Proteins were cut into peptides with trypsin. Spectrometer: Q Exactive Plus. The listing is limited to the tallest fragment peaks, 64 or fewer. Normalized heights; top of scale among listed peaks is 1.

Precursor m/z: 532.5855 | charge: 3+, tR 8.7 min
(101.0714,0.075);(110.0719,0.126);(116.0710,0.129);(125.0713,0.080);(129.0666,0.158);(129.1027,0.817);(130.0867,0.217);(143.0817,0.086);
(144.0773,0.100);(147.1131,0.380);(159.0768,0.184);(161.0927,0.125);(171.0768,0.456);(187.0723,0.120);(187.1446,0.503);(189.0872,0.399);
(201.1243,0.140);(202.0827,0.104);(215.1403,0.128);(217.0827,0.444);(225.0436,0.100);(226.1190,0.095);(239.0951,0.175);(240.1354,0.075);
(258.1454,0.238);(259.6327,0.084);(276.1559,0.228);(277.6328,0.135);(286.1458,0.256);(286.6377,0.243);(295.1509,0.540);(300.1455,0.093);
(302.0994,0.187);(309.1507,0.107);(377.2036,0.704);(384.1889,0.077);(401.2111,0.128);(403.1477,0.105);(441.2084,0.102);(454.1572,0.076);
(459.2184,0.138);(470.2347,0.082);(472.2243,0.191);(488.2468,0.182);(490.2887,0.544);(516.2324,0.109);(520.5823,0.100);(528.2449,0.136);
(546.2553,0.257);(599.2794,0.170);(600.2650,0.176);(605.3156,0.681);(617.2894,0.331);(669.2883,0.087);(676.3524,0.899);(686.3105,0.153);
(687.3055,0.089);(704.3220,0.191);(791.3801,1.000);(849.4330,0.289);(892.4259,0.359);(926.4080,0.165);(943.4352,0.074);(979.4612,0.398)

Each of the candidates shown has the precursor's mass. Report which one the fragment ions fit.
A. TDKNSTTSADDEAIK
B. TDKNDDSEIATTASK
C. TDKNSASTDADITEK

C = TDKNSASTDADITEK.

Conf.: almost certain
Annotated peaks: y1 = 147.1131; y2 = 276.1559; y3 = 377.2036; y4 = 490.2887; y5 = 605.3156; y6 = 676.3524; y7 = 791.3801; y8 = 892.4259; y9 = 979.4612; b2 = 217.0827; b4 = 459.2184; b5 = 546.2553; b6 = 617.2894; b6++ = 309.1507; b7 = 704.3220; y1-H2O = 129.1027; y1-NH3 = 130.0867; y2-H2O = 258.1454; b4-H2O = 441.2084; b5-H2O = 528.2449; b6-H2O = 599.2794; b6-NH3 = 600.2650; b6-H2O++ = 300.1455; b7-H2O = 686.3105; a2 = 189.0872; internal SA = 159.0768; internal DA = 187.0723; internal IT-CO = 187.1446; internal NS = 202.0827; internal IT = 215.1403; internal DAD = 302.0994; internal TDAD = 403.1477